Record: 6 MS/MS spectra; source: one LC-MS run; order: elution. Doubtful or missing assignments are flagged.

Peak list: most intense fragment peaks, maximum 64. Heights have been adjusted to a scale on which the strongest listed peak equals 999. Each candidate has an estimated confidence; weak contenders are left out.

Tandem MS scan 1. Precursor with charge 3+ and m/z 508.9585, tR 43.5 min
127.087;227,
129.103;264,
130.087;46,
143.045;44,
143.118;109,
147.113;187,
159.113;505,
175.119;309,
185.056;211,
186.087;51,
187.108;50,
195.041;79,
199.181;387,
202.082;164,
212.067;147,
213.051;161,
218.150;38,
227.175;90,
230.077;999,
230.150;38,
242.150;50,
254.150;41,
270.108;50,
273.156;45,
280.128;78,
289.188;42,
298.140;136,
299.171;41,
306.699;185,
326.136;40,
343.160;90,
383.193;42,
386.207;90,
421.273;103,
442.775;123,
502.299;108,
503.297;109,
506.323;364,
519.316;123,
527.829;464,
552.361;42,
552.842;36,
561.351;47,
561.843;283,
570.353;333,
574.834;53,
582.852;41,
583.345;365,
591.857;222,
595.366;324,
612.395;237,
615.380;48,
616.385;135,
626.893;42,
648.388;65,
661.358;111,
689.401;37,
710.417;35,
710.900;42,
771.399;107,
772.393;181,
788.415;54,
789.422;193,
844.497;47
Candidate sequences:
  DNIQGITK(+43.01)PAIRR	highly likely, 85%
  other	less likely, 15%
Calculated mass: 1523.8532 Da | Intensity explained: 44% | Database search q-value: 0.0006
Explained peaks:
175.119: y1
186.087: internal QG
202.082: a2
212.067: b2-18
213.051: b2-17
230.077: b2
242.150: internal IQ
273.156: internal TK(+43.01)
299.171: internal IQG
306.699: y5^2
326.136: b3-17
343.160: b3
442.775: y7^2
519.316: y9-17^2
527.829: y9^2
582.852: y10-18^2
583.345: y10-17^2
591.857: y10^2
595.366: y5-17
612.395: y5

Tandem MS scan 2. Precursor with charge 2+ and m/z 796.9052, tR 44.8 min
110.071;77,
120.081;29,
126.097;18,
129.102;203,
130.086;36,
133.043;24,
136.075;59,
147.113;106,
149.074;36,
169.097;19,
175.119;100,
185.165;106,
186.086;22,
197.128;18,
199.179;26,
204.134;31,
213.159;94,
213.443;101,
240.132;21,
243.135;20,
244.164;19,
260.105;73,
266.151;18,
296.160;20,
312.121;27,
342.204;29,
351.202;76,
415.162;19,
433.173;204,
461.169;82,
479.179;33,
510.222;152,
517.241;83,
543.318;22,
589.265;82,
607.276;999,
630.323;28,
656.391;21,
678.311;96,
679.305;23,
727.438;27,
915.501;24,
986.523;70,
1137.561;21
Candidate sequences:
  MQKEITALAPST(+27.99)M(+15.99)K	about even, 50%
  MQKEITALAPS(+27.99)TM(+15.99)K	about even, 40%
Explained peaks for the leading candidate:
129.102: y1-18
130.086: y1-17
147.113: y1
169.097: internal AP
243.135: internal EI
260.105: b2
461.169: internal PST(+27.99)M(+15.99)
510.222: y4
517.241: b4
589.265: y5-18
607.276: y5
630.323: b5
678.311: y6
915.501: b8
986.523: b9

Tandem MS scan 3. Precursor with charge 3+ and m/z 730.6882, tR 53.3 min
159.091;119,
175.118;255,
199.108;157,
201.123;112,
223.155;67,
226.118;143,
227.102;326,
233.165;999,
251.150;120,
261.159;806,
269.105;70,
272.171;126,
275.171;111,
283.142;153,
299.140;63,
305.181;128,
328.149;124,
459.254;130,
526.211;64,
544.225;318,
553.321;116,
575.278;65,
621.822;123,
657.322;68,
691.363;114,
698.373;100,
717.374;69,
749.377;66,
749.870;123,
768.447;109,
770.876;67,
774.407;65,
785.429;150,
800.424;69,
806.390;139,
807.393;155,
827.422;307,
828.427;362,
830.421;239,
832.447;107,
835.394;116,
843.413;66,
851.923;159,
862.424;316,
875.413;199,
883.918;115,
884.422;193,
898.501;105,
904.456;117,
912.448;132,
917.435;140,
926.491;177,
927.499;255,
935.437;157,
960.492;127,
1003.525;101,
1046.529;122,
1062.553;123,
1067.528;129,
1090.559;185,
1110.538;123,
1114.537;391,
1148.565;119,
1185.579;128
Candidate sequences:
  IFYPETTDIYDKK(+43.01)NM(+15.99)PR	about even, 45%
  IFYPETTDIYDK(+43.01)KNM(+15.99)PR	about even, 40%
  other	less likely, 15%
Explained peaks for the leading candidate:
175.118: y1
233.165: a2
261.159: b2
272.171: y2
328.149: internal PET
544.225: internal PETTD
768.447: y6-64
770.876: y12^2
832.447: y6
835.394: y13^2
851.923: y14-64^2
875.413: y14-17^2
883.918: y14^2
884.422: y14^2 13C
1046.529: y8-64
1110.538: y8

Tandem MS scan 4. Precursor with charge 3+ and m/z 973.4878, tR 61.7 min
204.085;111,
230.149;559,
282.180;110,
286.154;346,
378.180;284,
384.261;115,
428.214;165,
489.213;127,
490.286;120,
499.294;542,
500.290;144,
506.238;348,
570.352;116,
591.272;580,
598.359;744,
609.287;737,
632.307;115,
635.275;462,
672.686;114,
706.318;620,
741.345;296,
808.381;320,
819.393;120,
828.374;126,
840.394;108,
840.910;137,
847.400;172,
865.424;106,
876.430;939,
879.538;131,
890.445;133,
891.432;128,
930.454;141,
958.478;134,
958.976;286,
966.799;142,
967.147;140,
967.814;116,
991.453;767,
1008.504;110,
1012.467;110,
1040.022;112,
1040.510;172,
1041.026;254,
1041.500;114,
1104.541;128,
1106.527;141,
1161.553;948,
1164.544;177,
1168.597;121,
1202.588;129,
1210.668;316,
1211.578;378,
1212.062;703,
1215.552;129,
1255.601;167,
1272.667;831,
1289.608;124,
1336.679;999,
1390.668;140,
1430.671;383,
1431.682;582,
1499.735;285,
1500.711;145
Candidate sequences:
  VDKGVVPLAGTDGESTTQGLDGLAEQC(+57.02)AK via the M+2 peak	almost certain, 99%
Calculated mass: 2915.4182 Da | Intensity explained: 40% | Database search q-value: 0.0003
Explained peaks:
282.180: internal PLA
378.180: y3
384.261: internal KGVV
489.213: y4-17
499.294: b5
506.238: y4
598.359: b6
635.275: y5
706.318: y6
819.393: y7
876.430: y8
879.538: b9
966.799: parent-18^3
967.147: parent-17^3
991.453: y9
1040.510: b22-18^2
1041.026: b22-17^2
1104.541: y10
1161.553: y11
1289.608: y12
1390.668: y13

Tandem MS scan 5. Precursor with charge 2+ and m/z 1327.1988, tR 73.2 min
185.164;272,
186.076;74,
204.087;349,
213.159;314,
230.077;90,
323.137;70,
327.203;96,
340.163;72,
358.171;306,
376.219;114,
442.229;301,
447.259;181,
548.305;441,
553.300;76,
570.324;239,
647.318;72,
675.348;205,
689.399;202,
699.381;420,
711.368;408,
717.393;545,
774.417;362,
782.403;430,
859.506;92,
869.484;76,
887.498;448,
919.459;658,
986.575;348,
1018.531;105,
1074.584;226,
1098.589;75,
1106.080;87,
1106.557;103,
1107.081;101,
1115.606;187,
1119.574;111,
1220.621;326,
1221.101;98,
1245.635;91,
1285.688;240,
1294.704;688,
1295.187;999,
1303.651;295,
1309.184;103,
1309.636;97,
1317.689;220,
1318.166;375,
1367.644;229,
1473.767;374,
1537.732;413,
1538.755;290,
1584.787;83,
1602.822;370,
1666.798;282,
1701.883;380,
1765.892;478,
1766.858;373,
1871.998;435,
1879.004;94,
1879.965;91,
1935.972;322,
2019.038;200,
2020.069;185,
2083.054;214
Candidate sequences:
  VINDKFGIVEGLM(+15.99)TTVHAYTATQK via the M+1 peak	almost certain, 99%
Calculated mass: 2651.3629 Da | Intensity explained: 64% | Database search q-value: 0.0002
Explained peaks:
185.164: a2
213.159: b2
230.077: internal ND
327.203: b3
358.171: internal NDK
376.219: y3
442.229: b4
447.259: y4
548.305: y5
553.300: b5-17
570.324: b5
689.399: a6
699.381: b6-18
711.368: y6
717.393: b6
774.417: b7
782.403: y7
859.506: a8
869.484: b8-18
887.498: b8
919.459: y8
986.575: b9
1018.531: y9
1098.589: b10-17
1106.080: y20^2
1115.606: b10
1119.574: y10
1220.621: y11
1317.689: parent-18^2
1318.166: parent-17^2
1367.644: y12
1473.767: y14-64
1602.822: y15-64
1666.798: y15
1701.883: y16-64
1765.892: y16
1935.972: y18
2083.054: y19

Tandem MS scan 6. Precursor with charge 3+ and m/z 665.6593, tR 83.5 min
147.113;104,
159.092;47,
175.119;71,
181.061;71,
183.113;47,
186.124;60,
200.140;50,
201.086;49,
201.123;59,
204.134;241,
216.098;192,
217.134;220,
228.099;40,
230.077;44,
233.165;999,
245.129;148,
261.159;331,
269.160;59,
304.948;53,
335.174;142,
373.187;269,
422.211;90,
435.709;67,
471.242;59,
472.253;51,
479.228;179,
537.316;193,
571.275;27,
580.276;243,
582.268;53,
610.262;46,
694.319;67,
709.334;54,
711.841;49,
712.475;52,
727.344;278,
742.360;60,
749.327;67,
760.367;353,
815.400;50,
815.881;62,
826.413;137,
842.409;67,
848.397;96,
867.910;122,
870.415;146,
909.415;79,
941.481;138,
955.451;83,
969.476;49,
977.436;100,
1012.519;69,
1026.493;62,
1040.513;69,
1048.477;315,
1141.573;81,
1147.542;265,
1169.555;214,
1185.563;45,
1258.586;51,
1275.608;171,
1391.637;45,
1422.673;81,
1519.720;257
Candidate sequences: unassigned

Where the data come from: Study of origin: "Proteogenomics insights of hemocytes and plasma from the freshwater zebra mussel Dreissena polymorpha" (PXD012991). The sample derives from Dreissena polymorpha. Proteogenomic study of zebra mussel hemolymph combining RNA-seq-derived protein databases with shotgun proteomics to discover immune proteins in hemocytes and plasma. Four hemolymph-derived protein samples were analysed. enzyme=trypsin. Instrument: Q Exactive.